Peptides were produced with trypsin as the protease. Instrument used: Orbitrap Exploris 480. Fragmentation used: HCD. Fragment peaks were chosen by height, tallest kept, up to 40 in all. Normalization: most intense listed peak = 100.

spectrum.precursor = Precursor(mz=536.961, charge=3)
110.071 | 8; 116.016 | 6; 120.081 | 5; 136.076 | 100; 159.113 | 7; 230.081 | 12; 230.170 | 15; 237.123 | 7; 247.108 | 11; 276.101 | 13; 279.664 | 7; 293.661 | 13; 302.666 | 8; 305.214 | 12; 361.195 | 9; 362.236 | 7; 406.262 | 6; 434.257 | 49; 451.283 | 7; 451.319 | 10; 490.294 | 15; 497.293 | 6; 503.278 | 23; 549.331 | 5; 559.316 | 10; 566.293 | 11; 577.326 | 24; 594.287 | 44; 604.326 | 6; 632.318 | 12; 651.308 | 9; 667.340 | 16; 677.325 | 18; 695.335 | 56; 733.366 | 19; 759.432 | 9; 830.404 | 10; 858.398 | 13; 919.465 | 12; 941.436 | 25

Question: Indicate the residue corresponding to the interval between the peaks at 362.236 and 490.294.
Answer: The separation is 128.058, consistent with glutamine (Q) at residue mass 128.059.

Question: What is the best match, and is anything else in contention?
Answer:
* (tmtpro)-GQSISVTSIRPC(cam) | very high

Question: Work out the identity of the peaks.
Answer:
276.10	y2
305.21	whole tag
362.24	b1
490.29	b2
549.33	a3
559.32	b3-18
577.33	b3
632.32	y5
733.37	y6
759.43	b5-18
919.47	y8

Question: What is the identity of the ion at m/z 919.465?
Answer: What appears at m/z 919.465 is y8, namely the last 8 residues (SVTSIRPC), charge 1+.

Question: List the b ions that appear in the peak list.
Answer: b1, b2 and b3.

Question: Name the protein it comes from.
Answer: Complement component C7 (C7, P10643), residues 827 to 838.

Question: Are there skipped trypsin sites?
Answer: Count: 0.